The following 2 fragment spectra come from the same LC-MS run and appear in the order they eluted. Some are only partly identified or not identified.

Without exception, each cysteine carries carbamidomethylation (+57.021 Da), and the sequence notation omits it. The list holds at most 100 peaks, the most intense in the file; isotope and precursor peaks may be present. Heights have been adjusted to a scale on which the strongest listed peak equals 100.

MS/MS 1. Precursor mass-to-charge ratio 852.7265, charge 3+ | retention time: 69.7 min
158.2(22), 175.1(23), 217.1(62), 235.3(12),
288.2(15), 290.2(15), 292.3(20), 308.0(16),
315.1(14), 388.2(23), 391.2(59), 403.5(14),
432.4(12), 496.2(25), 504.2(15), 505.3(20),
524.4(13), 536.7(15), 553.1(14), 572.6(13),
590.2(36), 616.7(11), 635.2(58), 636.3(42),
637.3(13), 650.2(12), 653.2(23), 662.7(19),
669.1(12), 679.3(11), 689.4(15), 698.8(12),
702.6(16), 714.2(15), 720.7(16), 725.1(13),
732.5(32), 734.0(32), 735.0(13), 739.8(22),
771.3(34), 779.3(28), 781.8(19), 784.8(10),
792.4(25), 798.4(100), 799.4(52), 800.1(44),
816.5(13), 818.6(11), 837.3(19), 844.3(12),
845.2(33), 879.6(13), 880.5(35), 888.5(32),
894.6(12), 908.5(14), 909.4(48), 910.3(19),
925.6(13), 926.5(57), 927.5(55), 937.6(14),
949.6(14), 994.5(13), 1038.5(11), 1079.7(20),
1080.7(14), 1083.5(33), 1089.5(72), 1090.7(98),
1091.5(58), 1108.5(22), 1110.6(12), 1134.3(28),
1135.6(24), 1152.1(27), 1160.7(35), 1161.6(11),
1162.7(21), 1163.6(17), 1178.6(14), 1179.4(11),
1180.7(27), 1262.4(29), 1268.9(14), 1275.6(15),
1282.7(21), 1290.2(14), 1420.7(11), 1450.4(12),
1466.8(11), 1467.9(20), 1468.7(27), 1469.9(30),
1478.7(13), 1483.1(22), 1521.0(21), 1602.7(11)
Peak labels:
798.4: y6
1089.5: y8
217.1: b2
391.2: y3
635.2: y5
926.5: y7
799.4: y6 isotope
1160.7: y9
1083.5: b19++
732.5: b7
1134.3: b20++
175.1: y1
158.2: y1-NH3
1079.7: b10
504.2: y4
290.2: y2
288.2: b3
1275.6: y10
1080.7: b10 isotope
908.5: y7-H2O
879.6: b8
698.8: b13++
1161.6: y9 isotope
Interpretation: SEAPPHIFSISDN[Deamidated]AYQYMLTDR
Certainty: likely
Alternatives: SEAPPHIFSISDNAYQ[Deamidated]YMLTDR - unlikely
Too few site-determining ions to place the modification firmly.
Observed mass: 2555.158 Da

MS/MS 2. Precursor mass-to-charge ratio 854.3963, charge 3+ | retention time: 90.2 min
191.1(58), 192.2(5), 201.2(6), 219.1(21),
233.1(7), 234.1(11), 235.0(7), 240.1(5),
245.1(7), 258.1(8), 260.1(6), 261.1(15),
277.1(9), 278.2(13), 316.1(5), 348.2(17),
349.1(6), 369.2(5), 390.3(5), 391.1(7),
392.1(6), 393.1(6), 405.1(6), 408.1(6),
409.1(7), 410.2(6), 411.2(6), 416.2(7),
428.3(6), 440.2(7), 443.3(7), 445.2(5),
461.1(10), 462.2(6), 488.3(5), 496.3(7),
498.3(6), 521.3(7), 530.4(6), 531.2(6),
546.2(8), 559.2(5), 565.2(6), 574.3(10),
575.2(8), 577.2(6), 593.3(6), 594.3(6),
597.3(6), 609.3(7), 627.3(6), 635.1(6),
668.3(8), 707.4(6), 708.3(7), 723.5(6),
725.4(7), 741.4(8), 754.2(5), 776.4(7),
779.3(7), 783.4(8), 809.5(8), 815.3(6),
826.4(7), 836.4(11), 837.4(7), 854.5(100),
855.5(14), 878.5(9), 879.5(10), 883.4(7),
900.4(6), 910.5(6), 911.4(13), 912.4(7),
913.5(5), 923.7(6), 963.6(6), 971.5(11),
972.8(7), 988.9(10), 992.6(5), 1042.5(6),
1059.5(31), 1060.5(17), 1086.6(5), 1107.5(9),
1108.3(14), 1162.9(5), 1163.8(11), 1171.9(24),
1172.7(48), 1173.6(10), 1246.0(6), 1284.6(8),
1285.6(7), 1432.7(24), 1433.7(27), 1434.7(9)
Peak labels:
191.1: a2
1172.7: y10
1059.5: y9
1433.7: y12 isotope
1432.7: y12
1171.9: y20++
219.1: b2
1060.5: y9 isotope
348.2: b3
234.1: y2
1173.6: y10 isotope
1107.5: y19++ or b19++
668.3: y6 or y11++
496.3: y4
597.3: y5
565.2: b10++
1042.5: y9-NH3
815.3: y7
530.4: y9++
923.7: y15++
445.2: b4
Interpretation: AFED[Dehydrated]AAEEFHPYIPFFATFDSK
Certainty: probable
Alternatives: none in contention
Precursor mass error: +3.3 ppm
Intensity explained: 35%
Observed mass: 2560.167 Da

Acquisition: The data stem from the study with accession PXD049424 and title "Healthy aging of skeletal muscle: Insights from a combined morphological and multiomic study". The sample was taken from Homo sapiens. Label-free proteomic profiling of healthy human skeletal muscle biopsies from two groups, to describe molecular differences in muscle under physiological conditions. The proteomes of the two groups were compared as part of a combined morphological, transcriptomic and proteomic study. The protein sample was treated with trypsin for digestion. MS instrument: Orbitrap Fusion Lumos | fragmentation: HCD. Fragment masses are of low resolution, good to about 0.5 m/z.